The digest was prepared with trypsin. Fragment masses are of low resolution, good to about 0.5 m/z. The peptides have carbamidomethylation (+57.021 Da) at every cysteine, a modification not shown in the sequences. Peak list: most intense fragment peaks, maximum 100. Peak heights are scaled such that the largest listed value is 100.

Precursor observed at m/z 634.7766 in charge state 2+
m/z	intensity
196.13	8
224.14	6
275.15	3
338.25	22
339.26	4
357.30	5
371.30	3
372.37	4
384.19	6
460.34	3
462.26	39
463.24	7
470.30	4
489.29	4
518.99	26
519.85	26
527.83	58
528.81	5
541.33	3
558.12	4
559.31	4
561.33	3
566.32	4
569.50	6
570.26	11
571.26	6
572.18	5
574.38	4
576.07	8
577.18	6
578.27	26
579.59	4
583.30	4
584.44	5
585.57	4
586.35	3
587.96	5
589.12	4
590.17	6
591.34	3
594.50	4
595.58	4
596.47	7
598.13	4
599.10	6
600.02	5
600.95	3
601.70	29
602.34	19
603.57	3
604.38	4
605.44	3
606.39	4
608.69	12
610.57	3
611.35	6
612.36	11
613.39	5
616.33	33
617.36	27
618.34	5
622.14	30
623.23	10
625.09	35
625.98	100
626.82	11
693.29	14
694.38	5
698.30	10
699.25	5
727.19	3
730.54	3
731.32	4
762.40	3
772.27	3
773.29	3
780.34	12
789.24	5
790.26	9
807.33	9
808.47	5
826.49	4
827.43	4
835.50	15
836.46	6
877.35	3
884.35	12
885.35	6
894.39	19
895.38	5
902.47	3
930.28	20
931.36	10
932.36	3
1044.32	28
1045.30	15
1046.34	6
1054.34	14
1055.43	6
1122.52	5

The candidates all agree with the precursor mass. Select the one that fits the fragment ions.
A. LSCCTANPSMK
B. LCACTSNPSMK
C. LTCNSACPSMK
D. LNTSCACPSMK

LTCNSACPSMK, choice C. b and y ion matches: 7 for A, 7 for B, 12 for C and 8 for D.

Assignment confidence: 0.99
Annotated peaks: y6-H2O^2+ (338.25), y4 (462.26), y4 isotope (463.24), b4 (489.29), y9^2+ (527.83), b5-NH3 (559.31), y10^2+ (578.27), y5 (622.14), y5 isotope (623.23), prec-H2O^2+ (625.98), y6 (693.29), y6 isotope (694.38), y7-H2O (762.40), y7 (780.34), b7-H2O (789.24), b7-NH3 (790.26), b7 (807.33), b7 isotope (808.47), y8-NH3 (877.35), y8 (894.39), y8 isotope (895.38), y9 (1054.34), y9 isotope (1055.43), b10 (1122.52)